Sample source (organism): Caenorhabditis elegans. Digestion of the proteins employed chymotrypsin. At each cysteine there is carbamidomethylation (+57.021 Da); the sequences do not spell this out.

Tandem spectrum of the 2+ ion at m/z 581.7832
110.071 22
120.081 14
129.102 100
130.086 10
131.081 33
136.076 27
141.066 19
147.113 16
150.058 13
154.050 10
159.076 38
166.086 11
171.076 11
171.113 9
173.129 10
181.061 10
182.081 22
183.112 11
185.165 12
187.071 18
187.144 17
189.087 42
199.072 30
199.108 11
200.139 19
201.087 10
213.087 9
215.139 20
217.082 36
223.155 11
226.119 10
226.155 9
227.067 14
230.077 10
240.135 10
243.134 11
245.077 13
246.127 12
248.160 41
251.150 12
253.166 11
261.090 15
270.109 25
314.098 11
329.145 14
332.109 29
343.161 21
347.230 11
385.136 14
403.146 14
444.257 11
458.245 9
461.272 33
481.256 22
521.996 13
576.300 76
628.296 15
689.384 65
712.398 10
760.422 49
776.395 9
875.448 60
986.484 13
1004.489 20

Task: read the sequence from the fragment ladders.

Precursor m/z 581.7832 at 2+ works out to 1161.552 Da neutral mass.

y series read C-terminus first; origin at water plus a proton (19.018):
y1 147.113: +128.095 = K
y2 248.160: +101.047 = T
y3 347.230: +99.070 = V
y4 461.272: +114.042 = N
y5 576.300: +115.028 = D
y6 689.384: +113.084 = L/I
y7 760.422: +71.038 = A
y8 875.448: +115.026 = D
y9 1004.489: +129.041 = E
The gap from the last y ion to the whole peptide (MH+) is 158.07, which corresponds to a gap that could be A + S, or G + T

The b ladder begins at 1.007 (a proton) and is read from the N-terminus:
b2 159.076: +158.069 = a gap that could be A + S, or G + T
b4 403.146: +244.070 = a gap that could be D + E, or M(+15.99) + P

Putting the steps together: <gap 158.069>EDALDNVTK. This is not a full sequence. Leu and Ile weigh the same, so both are written L.

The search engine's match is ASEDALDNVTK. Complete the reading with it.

AS accounts for the 158.069 gap (calc. 158.069).
Total: 1161.551 Da calculated, 1161.552 Da from the precursor.

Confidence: 0.99
Explained peaks:
129.102 → y1-H2O
576.300 → y5
689.384 → y6
875.448 → y8
760.422 → y7
189.087 → internal-SE-CO
248.160 → y2
159.076 → b2
217.082 → internal-SE
461.272 → y4
131.081 → a2
199.072 → internal-SE-H2O
332.109 → internal-SED
270.109 → b3-H2O
343.161 → internal-LDN
1004.489 → y9
141.066 → b2-H2O
187.071 → internal-DA
147.113 → y1
385.136 → b4-H2O
329.145 → internal-DNV
403.146 → b4
227.067 → internal-ED-H2O
245.077 → internal-ED
986.484 → y9-H2O
347.230 → y3
314.098 → internal-SED-H2O
130.086 → y1-NH3
230.077 → internal-DN